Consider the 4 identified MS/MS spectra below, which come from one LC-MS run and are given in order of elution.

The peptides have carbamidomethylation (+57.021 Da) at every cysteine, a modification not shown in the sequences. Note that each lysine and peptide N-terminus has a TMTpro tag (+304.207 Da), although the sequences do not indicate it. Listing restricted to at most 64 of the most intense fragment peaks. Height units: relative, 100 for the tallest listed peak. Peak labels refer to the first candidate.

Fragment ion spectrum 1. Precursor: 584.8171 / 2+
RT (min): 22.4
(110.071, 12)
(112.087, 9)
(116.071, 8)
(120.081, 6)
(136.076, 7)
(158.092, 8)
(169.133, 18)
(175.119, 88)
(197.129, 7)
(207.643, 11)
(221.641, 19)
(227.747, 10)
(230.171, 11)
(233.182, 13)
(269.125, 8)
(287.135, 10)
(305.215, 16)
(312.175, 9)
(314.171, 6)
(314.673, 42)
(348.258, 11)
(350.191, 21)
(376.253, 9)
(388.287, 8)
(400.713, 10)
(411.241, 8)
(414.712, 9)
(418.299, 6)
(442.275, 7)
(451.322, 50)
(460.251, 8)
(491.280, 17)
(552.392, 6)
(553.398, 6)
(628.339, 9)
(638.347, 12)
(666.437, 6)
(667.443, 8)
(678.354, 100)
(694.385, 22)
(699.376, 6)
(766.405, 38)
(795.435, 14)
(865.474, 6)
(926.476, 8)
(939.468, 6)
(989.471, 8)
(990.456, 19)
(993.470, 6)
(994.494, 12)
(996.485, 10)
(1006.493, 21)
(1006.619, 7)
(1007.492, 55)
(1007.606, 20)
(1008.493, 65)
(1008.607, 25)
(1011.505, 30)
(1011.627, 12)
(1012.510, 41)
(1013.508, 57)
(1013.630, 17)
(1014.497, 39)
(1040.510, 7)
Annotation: 678.35 y6 | 175.12 y1 | 766.41 b5 | 491.28 b2 | 305.22 intact tag | 638.35 b3 | 348.26 a1 | 287.14 y2-NH3 | 376.25 b1 | 112.09 immonium R-NH3 | 158.09 y1-NH3 | 460.25 y4 | 865.47 b6 | 120.08 immonium F
Peptide matches:
  ADFAGVER	0.99
Error: -1.1 ppm
Cleavages seen: 7 of 7
Residues whose order the peaks leave open: none

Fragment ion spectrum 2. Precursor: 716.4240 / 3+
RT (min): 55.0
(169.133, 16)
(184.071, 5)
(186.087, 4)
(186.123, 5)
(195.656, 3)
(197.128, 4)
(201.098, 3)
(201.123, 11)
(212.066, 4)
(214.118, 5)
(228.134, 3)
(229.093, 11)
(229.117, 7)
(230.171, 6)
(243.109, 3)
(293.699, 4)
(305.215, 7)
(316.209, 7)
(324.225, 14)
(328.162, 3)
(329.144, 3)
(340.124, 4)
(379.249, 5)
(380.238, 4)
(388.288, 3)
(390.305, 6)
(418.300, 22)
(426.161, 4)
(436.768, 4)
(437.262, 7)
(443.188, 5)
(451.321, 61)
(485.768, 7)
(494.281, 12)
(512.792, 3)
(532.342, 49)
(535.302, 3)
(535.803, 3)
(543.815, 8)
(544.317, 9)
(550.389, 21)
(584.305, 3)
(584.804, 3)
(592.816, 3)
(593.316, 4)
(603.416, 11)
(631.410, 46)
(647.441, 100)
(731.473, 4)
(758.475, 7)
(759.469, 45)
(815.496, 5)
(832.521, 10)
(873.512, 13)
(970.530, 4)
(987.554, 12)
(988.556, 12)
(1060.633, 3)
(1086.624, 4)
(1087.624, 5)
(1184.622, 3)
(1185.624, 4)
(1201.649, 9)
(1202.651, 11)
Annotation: 647.44 y3 | 451.32 y1 | 532.34 b2 | 631.41 b3 | 759.47 b4 | 418.30 b1 | 550.39 y2 | 169.13 internal PV-CO | 324.23 y3++ | 873.51 b5 | 988.56 b6 M+1 | 987.55 b6 | 1202.65 b8 M+1 | 229.09 internal NN | 201.12 internal DL-CO | 603.42 a3 | 832.52 y5 | 1201.65 b8 | 305.22 intact tag | 758.48 y4-NH3 | 229.12 internal DL | 390.31 a1 | 1087.62 b7 M+1 | 186.12 internal NV-CO | 443.19 internal NNVD | 214.12 internal NV | 815.50 y5-NH3 | 197.13 internal PV | 1086.62 b7 | 1185.62 b8-NH3 M+1 | 970.53 b6-NH3 | 186.09 internal GQ | 731.47 a4 | 329.14 internal NVD | 1060.63 y7 | 201.10 internal NN-CO | 243.11 internal QN | 1184.62 b8-NH3 | 328.16 internal NNV | 228.13 internal VQ
Peptide matches:
  INVQNNVDLGQPVK selected as M+1	0.99
Cleavages seen: 12 of 13
Residues whose order the peaks leave open: G10-Q11

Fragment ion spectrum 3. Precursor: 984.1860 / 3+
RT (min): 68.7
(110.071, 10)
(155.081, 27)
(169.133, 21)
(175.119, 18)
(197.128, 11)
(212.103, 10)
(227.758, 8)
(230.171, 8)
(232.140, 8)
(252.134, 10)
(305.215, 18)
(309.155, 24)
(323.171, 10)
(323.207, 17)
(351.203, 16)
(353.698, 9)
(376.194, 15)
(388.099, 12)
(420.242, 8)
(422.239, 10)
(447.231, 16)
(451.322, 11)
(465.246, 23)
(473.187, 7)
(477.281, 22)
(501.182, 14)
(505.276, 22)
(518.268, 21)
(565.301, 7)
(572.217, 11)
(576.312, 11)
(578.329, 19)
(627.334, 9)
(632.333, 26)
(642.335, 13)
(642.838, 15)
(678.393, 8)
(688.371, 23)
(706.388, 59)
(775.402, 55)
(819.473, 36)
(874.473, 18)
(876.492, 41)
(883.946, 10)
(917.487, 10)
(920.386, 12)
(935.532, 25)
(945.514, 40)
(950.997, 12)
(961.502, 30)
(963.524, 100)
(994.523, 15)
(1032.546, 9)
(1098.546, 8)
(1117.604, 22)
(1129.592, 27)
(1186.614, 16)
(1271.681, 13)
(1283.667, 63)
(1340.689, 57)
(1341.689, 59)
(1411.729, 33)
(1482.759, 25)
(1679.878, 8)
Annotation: 963.52 b6 | 1283.67 y15 | 706.39 b3 | 1341.69 y16 M+1 | 1340.69 y16 | 775.40 y9 | 876.49 b5 | 945.51 b6-H2O | 819.47 b4 | 1411.73 y17 | 961.50 y11 | 155.08 internal PG | 1129.59 y13 | 1482.76 y18 | 935.53 a6 | 309.16 internal PGPG | 688.37 y8 | 465.25 b1 | 1117.60 b8 | 505.28 internal PGPGPV | 169.13 internal PV-CO | 518.27 y6 | 578.33 b2 | 305.22 intact tag | 175.12 y1 | 874.47 y10 | 447.23 y5 | 351.20 internal PGPV | 1186.61 y14 | 376.19 y4 | 642.84 y15++ M+1 | 642.34 y15++ | 1271.68 b10 | 197.13 internal PV | 422.24 internal PGPVA | 323.17 internal PGPA | 212.10 internal GPG | 252.13 internal PGP | 1032.55 y12 | 232.14 y2 | 678.39 a3 | 565.30 y13++
Peptide matches:
  CLQLGSPGPGPVAAGPGPASVSGLAAGSGR selected as M+1	0.99
Cleavages seen: 24 of 29
Residues whose order the peaks leave open: P7-G8, P9-G10, P11-V12, G23-L24, G27-S28

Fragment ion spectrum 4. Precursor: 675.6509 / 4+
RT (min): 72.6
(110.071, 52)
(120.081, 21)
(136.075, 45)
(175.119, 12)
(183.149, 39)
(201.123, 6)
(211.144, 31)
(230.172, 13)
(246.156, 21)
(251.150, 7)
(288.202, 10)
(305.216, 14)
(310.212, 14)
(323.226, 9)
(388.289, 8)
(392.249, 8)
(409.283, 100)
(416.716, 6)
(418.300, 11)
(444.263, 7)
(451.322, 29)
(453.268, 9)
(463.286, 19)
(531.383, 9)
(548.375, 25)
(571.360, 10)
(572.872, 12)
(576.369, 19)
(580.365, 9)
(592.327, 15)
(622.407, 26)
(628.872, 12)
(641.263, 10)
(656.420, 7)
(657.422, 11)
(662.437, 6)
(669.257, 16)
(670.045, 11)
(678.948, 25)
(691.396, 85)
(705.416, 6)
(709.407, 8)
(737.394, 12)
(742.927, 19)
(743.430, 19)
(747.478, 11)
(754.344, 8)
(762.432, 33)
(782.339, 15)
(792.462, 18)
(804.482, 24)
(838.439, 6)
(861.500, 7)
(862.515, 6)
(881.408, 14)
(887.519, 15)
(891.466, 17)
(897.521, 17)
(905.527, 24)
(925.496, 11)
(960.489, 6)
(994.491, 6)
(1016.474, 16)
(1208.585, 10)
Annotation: 409.28 internal PIVV | 691.40 b4 | 451.32 y1 | 548.38 a3 | 905.53 b6 | 804.48 b5 | 743.43 y7++ M+1 | 576.37 b3 | 742.93 y7++ | 463.29 b2 | 792.46 y8++ | 887.52 b6-H2O | 305.22 intact tag | 310.21 internal PIV | 628.87 y5++ | 571.36 y4++ | 580.37 y2 | 709.41 y3 | 392.25 b1
Peptide matches:
  SAIDLTPIVVEDKEEK selected as M+1	0.99
Cleavages seen: 13 of 15
Residues whose order the peaks leave open: P7-I8, V10-E11

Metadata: Sample from Homo sapiens. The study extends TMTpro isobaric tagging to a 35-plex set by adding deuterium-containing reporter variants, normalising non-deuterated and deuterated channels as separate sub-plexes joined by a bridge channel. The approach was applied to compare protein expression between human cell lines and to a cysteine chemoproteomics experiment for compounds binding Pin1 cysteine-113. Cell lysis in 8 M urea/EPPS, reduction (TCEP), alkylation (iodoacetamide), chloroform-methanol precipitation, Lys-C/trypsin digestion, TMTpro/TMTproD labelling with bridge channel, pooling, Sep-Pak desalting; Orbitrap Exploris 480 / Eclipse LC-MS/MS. Experimental condition: material: cells. The digesting enzyme was trypsin. Fragmentation was done with HCD.